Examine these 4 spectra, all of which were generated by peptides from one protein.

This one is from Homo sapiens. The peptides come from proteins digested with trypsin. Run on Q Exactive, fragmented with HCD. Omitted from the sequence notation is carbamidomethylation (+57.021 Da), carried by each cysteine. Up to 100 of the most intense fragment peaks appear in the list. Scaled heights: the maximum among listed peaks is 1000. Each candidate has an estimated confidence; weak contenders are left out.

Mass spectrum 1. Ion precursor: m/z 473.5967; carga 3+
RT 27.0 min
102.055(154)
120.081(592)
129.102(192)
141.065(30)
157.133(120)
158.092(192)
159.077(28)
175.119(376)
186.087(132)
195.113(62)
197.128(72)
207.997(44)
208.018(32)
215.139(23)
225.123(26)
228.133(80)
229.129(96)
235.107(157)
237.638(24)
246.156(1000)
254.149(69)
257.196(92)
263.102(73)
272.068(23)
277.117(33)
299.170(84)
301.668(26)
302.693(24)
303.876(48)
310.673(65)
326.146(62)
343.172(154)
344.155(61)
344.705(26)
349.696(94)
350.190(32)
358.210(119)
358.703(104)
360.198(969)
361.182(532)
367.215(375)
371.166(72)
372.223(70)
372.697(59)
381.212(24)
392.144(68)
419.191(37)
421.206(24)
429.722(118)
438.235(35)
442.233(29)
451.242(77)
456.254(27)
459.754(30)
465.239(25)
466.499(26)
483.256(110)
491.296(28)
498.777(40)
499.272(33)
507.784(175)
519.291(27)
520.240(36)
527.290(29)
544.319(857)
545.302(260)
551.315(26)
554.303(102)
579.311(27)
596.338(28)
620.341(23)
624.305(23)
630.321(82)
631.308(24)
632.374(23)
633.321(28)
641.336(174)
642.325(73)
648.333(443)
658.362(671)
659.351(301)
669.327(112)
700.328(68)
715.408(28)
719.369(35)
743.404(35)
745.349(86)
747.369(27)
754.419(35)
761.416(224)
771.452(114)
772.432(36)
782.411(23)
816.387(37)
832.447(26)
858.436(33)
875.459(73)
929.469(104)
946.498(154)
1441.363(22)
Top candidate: KKDFELNALNAR, 99%
Matched peaks: {"175.119": "y1", "246.156": "y2", "360.198": "y3", "544.319": "y5", "658.362": "y6", "771.452": "y7", "257.196": "b2", "129.102": "b2²⁺", "372.223": "b3", "519.291": "b4", "648.333": "b5", "761.416": "b6", "381.212": "b6²⁺", "875.459": "b7", "438.235": "b7²⁺", "946.498": "b8", "158.092": "y1-NH3", "229.129": "y2-NH3", "343.172": "y3-NH3", "456.254": "y4-NH3", "527.290": "y5-NH3", "641.336": "y6-NH3", "754.419": "y7-NH3", "442.233": "y8-NH3²⁺", "630.321": "b5-H2O", "631.308": "b5-NH3", "743.404": "b6-H2O", "372.697": "b6-NH3²⁺", "858.436": "b7-NH3", "429.722": "b7-NH3²⁺", "929.469": "b8-NH3", "465.239": "b8-NH3²⁺", "491.296": "a4", "620.341": "a5", "186.087": "int(NA)", "228.133": "int(LN)", "235.107": "int(DF-CO)", "263.102": "int(DF)", "277.117": "int(FE)", "299.170": "int(LNA)", "392.144": "int(DFE)", "520.240": "int(KDFE)", "102.055": "imm E", "120.081": "imm F"}

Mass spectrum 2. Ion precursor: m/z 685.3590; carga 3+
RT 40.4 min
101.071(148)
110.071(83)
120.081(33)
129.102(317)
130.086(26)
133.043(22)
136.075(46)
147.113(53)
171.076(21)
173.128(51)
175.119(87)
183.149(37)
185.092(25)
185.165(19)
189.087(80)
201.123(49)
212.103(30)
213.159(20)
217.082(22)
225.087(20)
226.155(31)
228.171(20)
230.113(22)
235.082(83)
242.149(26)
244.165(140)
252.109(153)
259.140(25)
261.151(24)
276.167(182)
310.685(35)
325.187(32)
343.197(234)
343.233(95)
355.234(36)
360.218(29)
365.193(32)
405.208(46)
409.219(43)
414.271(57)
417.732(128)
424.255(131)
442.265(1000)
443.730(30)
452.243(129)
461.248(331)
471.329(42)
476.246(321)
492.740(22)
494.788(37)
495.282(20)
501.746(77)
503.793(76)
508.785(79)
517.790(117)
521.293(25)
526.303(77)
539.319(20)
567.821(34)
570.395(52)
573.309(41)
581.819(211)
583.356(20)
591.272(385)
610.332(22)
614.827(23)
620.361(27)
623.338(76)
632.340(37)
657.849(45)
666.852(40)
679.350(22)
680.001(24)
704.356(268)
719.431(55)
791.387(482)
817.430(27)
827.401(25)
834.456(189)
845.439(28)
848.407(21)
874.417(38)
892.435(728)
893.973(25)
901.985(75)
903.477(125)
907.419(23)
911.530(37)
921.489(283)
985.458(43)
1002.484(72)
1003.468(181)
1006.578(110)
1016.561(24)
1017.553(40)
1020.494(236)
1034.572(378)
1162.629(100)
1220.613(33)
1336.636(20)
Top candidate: NHLRVVDSLQTSLDAETR, 99%
Matched peaks: {"175.119": "y1", "276.167": "y2", "405.208": "y3", "476.246": "y4", "591.272": "y5", "704.356": "y6", "791.387": "y7", "892.435": "y8", "1020.494": "y9", "1220.613": "y11", "845.439": "y15²⁺", "901.985": "y16²⁺", "252.109": "b2", "365.193": "b3", "521.293": "b4", "261.151": "b4²⁺", "620.361": "b5", "310.685": "b5²⁺", "719.431": "b6", "360.218": "b6²⁺", "834.456": "b7", "417.732": "b7²⁺", "921.489": "b8", "461.248": "b8²⁺", "1034.572": "b9", "517.790": "b9²⁺", "1162.629": "b10", "581.819": "b10²⁺", "632.340": "b11²⁺", "259.140": "y2-NH3", "230.113": "y4-NH3²⁺", "874.417": "y8-H2O", "1002.484": "y9-H2O", "1003.468": "y9-NH3", "501.746": "y9-H2O²⁺", "235.082": "b2-NH3", "817.430": "b7-NH3", "409.219": "b7-NH3²⁺", "903.477": "b8-H2O", "452.243": "b8-H2O²⁺", "1016.561": "b9-H2O", "1017.553": "b9-NH3", "508.785": "b9-H2O²⁺", "573.309": "b10-NH3²⁺", "623.338": "b11-H2O²⁺", "666.852": "b12-H2O²⁺", "1006.578": "a9", "679.350": "precursor-H2O³⁺", "171.076": "int(TS-H2O)", "173.128": "int(SL-CO)", "189.087": "int(TS)", "201.123": "int(SL)", "242.149": "int(LQ)", "325.187": "int(LQT-H2O)", "343.197": "int(LQT)", "101.071": "imm Q", "110.071": "imm H"}

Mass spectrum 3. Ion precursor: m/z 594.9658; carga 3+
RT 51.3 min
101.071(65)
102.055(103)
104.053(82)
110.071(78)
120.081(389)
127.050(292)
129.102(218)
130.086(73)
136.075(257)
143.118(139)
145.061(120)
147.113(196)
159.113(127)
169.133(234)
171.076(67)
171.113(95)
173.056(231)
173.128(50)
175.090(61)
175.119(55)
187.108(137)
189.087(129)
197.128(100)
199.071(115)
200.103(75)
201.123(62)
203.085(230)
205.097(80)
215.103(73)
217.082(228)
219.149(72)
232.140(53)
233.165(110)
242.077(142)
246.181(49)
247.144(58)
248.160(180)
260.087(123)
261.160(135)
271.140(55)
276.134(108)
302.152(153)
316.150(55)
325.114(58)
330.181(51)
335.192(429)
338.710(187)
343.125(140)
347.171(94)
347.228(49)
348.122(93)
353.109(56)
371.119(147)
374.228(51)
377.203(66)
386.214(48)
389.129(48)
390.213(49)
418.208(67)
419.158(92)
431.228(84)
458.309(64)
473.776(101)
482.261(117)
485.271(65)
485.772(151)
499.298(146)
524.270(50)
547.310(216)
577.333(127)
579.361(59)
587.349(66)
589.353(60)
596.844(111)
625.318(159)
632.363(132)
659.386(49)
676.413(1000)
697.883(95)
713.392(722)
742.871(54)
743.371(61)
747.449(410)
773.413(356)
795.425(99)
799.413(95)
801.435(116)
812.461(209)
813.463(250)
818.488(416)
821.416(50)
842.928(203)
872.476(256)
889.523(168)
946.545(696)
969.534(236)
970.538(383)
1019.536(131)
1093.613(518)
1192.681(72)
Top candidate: GDSEMAVFGAAAPYLRK, 99%
Matched peaks: {"147.113": "y1", "579.361": "y4", "676.413": "y5", "338.710": "y5²⁺", "747.449": "y6", "374.228": "y6²⁺", "818.488": "y7", "889.523": "y8", "946.545": "y9", "473.776": "y9²⁺", "1093.613": "y10", "547.310": "y10²⁺", "1192.681": "y11", "596.844": "y11²⁺", "632.363": "y12²⁺", "697.883": "y13²⁺", "173.056": "b2", "260.087": "b3", "389.129": "b4", "129.102": "y1-H2O", "130.086": "y1-NH3", "659.386": "y5-NH3", "242.077": "b3-H2O", "371.119": "b4-H2O", "145.061": "a2", "200.103": "int(GAA)", "271.140": "int(GAAA)", "276.134": "int(FGA)", "302.152": "int(MAV)", "347.171": "int(FGAA)", "348.122": "int(SEM)", "419.158": "int(SEMA)", "102.055": "imm E", "104.053": "imm M", "120.081": "imm F", "136.075": "imm Y"}
Probable co-eluting peptide: RTGAIVDVPVGEELLGR, charge 3, m/z 594.34; its peaks: y1 175.119, y2 232.140, b4 386.214, y4 458.309, b5 499.298, y5 587.349, b7 713.392, y7 773.413, b8 812.461, y8 872.476, y9 969.534

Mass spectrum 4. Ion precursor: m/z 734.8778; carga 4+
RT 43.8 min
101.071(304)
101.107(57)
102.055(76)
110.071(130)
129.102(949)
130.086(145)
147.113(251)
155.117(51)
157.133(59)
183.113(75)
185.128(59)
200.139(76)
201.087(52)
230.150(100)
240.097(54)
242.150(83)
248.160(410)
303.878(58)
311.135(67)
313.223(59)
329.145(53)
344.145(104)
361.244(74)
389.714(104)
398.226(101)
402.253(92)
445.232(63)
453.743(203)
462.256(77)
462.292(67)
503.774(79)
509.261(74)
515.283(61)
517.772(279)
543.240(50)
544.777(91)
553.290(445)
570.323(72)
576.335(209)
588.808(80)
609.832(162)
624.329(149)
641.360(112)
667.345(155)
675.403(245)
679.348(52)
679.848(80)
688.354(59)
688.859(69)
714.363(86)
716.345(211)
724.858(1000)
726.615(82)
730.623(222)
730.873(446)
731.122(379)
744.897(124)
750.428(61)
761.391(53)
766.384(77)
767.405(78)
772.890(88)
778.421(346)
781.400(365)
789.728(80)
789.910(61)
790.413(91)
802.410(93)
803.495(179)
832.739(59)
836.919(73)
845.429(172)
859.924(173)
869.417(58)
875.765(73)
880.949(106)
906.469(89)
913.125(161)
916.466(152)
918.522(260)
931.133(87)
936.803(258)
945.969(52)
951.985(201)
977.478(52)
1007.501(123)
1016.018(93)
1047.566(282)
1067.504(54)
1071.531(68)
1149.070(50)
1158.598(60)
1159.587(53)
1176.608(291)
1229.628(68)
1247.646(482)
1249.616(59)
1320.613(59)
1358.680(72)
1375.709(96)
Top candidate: KALQEAHQQALDDLQAEEDKVNTLTK, 99%
Matched peaks: {"147.113": "y1", "248.160": "y2", "361.244": "y3", "462.292": "y4", "576.335": "y5", "675.403": "y6", "803.495": "y7", "402.253": "y7²⁺", "918.522": "y8", "1047.566": "y9", "1176.608": "y10", "588.808": "y10²⁺", "1247.646": "y11", "624.329": "y11²⁺", "1375.709": "y12", "688.354": "y12²⁺", "744.897": "y13²⁺", "802.410": "y14²⁺", "859.924": "y15²⁺", "916.466": "y16²⁺", "951.985": "y17²⁺", "1016.018": "y18²⁺", "789.728": "y21³⁺", "832.739": "y22³⁺", "913.125": "y24³⁺", "936.803": "y25³⁺", "200.139": "b2", "313.223": "b3", "570.323": "b5", "641.360": "b6", "778.421": "b7", "389.714": "b7²⁺", "906.469": "b8", "453.743": "b8²⁺", "517.772": "b9²⁺", "553.290": "b10²⁺", "609.832": "b11²⁺", "667.345": "b12²⁺", "445.232": "b12³⁺", "724.858": "b13²⁺", "781.400": "b14²⁺", "845.429": "b15²⁺", "880.949": "b16²⁺", "1067.504": "b19²⁺", "129.102": "y1-H2O", "130.086": "y1-NH3", "230.150": "y2-H2O", "515.283": "y9-H2O²⁺", "1158.598": "y10-H2O", "1159.587": "y10-NH3", "1229.628": "y11-H2O", "1358.680": "y12-NH3", "679.348": "y12-H2O²⁺", "679.848": "y12-NH3²⁺", "1007.501": "y18-NH3²⁺", "1071.531": "y19-NH3²⁺", "183.113": "b2-NH3", "761.391": "b7-NH3", "509.261": "b9-NH3²⁺", "544.777": "b10-NH3²⁺", "716.345": "b13-NH3²⁺", "772.890": "b14-NH3²⁺", "836.919": "b15-NH3²⁺", "101.107": "a1", "750.428": "a7", "730.623": "precursor-NH3⁴⁺", "157.133": "int(AL-CO)", "185.128": "int(AL)", "201.087": "int(EA)", "242.150": "int(LQ)", "311.135": "int(QEA-H2O)", "329.145": "int(QEA)", "344.145": "int(LDD)", "101.071": "imm Q", "102.055": "imm E", "110.071": "imm H", "688.859": "y12²⁺ 13C", "730.873": "precursor-NH3⁴⁺ 13C", "731.122": "precursor-NH3⁴⁺ 13C2"}

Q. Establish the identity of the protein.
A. Myosin-7 (MYH7, P12883).